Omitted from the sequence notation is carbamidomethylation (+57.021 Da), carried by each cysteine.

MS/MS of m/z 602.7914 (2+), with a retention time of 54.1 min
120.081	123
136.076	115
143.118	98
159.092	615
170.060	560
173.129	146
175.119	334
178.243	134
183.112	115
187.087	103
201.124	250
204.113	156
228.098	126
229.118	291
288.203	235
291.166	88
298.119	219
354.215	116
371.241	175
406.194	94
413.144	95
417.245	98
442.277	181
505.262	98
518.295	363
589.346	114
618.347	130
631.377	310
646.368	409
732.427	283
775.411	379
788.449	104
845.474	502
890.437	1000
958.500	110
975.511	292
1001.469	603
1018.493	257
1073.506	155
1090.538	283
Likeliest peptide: WQDEGFAPVR (99%)
Molecular formula: C55H77N15O16
Theoretical neutral mass: 1203.5673 Da
Precursor mass error: +0.8 ppm
Intensity explained: 47%
Bond coverage: 8 of 9
Precursor neutral mass: 1203.568 Da
Order taken from the database: P8-V9
Fragment matches: {"890.437": "y8", "159.092": "imm W", "1001.469": "y9-NH3", "646.368": "y6", "775.411": "y7", "175.119": "y1", "1018.493": "y9", "298.119": "b2-NH3", "442.277": "y4", "371.241": "y3", "120.081": "imm F", "354.215": "y3-NH3", "589.346": "y5", "413.144": "b3-NH3"}
Further peaks fit a co-eluting peptide: LDENTLTEIR (2+, m/z 602.31): b2 229.118, y2 288.203, y3 417.245, y4 518.295, y5 631.377, y6 732.427, y8 975.511, y9 1090.538

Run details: The sample under study is from Moorella thermoacetica ATCC 39073. The peptides come from proteins digested with trypsin. How were the spectra acquired? On Orbitrap Fusion Lumos, using HCD.